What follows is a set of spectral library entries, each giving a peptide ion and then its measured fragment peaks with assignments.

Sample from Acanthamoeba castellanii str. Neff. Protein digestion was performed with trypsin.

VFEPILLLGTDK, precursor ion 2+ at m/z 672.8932
102.056 : 2 = imm E
120.081 : 26 = imm F
129.103 : 3 = y1-H2O
130.087 : 2 = y1-NH3
136.076 : 2
141.103 : 2
143.118 : 2 = internal LG-CO
147.113 : 3 = y1
169.097 : 6
171.113 : 3 = internal LG
183.150 : 10 = internal PI-CO
185.166 : 3
187.145 : 2
210.026 : 8
211.144 : 7 = internal PI
213.160 : 6
219.150 : 54 = a2
227.176 : 2 = internal IL
247.145 : 38 = b2
249.123 : 3 = internal FE-CO
268.167 : 2
277.119 : 8 = internal FE
294.182 : 3
324.228 : 7 = internal PIL
376.187 : 5 = b3
407.266 : 5
420.209 : 11 = y4
435.262 : 5
437.312 : 7 = internal PILL
533.294 : 19 = y5
550.393 : 3 = internal PILLL
646.378 : 21 = y6
759.463 : 29 = y7
872.545 : 9 = y8
951.583 : 4 = y9-H2O
969.600 : 100 = y9
1080.632 : 6 = y10-H2O
1081.616 : 4 = y10-NH3
1098.644 : 28 = y10
1245.688 : 4
Certainty: 99%

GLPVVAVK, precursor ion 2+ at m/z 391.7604
101.072 : 1
110.072 : 3
120.081 : 5
129.102 : 8 = y1-H2O
130.066 : 1
130.087 : 4 = y1-NH3
136.076 : 2
143.118 : 44 = a2
147.113 : 9 = y1
149.024 : 6
167.034 : 1
169.134 : 16 = internal PV-CO
171.113 : 10 = b2
175.119 : 3
197.129 : 13 = internal PV
210.026 : 1
232.141 : 1
233.130 : 1
246.181 : 4 = y2
268.166 : 1 = b3
270.181 : 3 = internal VVA
296.197 : 9 = internal PVV
317.218 : 7 = y3
338.183 : 2
339.239 : 3 = a4
345.225 : 2
367.234 : 24 = b4
416.287 : 24 = y4
438.307 : 3 = a5
456.257 : 1
466.303 : 7 = b5
471.247 : 1
473.284 : 2
515.355 : 15 = y5
585.290 : 3
612.408 : 100 = y6
670.375 : 1
800.420 : 1
Certainty: 99%